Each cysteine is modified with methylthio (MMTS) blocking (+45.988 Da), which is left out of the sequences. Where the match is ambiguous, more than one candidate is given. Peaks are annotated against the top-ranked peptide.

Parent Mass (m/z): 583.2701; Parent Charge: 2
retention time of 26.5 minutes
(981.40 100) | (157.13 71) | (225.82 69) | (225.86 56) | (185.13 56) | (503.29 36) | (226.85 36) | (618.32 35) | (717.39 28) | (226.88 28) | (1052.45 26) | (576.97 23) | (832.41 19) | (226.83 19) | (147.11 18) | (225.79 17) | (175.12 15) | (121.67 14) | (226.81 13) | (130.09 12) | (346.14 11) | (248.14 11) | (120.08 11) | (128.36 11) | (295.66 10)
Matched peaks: 175.12 is y_1 +R, 503.29 is y_4 +QVT, 618.32 is y_5 +D, 717.39 is y_6 +V, 832.41 is y_7 +D, 981.40 is y_8 +C, 1052.45 is y_9 +A, 185.13 is b_2 +LA, 157.13 is a_2
Candidate: LACDVDQVTR (99%)
Chemical formula: C46H80N14O17S2
Precursor error: -0.9 ppm
Explained intensity: 52%
Bond coverage: 7 of 9
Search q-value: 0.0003
Taxon: Homo sapiens

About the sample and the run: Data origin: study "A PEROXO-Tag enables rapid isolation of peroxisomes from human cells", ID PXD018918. The biological source of the sample is Homo sapiens. Experimental condition: strain: HEK293T; material: peroxisome immunoprecipitate; extract: anti-HA immunoprecipitation (PEROXO-IP); pool: Control-PEROXO and HA-PEROXO cells combined, high pH fractionated. Peptides were produced with trypsin as the protease. Setup: Q Exactive HF-X, HCD.